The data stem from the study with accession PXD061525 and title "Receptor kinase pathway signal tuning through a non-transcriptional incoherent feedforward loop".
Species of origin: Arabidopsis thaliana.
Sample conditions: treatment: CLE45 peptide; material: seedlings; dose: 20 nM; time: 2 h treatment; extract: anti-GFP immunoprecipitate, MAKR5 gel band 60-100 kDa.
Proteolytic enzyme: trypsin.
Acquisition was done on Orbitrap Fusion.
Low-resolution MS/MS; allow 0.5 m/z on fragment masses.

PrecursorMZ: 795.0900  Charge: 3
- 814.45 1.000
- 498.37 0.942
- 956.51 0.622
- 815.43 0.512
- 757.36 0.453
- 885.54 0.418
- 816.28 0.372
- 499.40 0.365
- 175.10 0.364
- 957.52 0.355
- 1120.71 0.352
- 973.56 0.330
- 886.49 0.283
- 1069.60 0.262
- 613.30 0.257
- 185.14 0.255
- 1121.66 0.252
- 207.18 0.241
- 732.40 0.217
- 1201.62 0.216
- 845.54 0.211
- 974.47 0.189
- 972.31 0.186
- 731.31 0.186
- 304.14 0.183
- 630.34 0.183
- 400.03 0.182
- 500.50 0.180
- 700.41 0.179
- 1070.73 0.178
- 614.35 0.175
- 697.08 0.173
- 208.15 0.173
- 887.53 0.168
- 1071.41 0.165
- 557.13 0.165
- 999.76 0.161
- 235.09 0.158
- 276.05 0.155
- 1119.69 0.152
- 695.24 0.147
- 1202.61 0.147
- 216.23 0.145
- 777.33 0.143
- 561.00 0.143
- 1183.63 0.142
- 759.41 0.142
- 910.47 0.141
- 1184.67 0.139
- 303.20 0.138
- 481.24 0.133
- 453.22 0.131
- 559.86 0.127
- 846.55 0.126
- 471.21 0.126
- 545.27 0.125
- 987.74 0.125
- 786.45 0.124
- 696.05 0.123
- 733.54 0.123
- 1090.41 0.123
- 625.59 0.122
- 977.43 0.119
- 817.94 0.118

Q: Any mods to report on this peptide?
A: None.

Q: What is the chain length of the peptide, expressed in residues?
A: Residues: 25.

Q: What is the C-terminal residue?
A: Arginine [R].

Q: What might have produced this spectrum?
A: ALNTVDVGGESSALIAAGGSDPILR
Confidence in the match: very high

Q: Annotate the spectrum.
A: 175.10 -> y1; 185.14 -> b2; 481.24 -> b5-H2O or y4-NH3; 498.37 -> y4; 613.30 -> y5; 700.41 -> y6; 757.36 -> y7; 814.45 -> y8; 815.43 -> y8 13C; 885.54 -> y9; 886.49 -> y9 13C; 956.51 -> y10 or b10; 1069.60 -> y11; 1070.73 -> y11 13C; 1201.62 -> b13; 1202.61 -> b13 13C

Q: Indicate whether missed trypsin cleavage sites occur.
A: Count: 0.

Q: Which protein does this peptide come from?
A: Ribosome biogenesis protein WDR12 homolog (WDR12, Q9LF27), residues 314 to 338; number of other genes with the same peptide: 2.

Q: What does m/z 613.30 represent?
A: The ion y5 accounts for m/z 613.30: the last 5 residues (DPILR), charge 1+.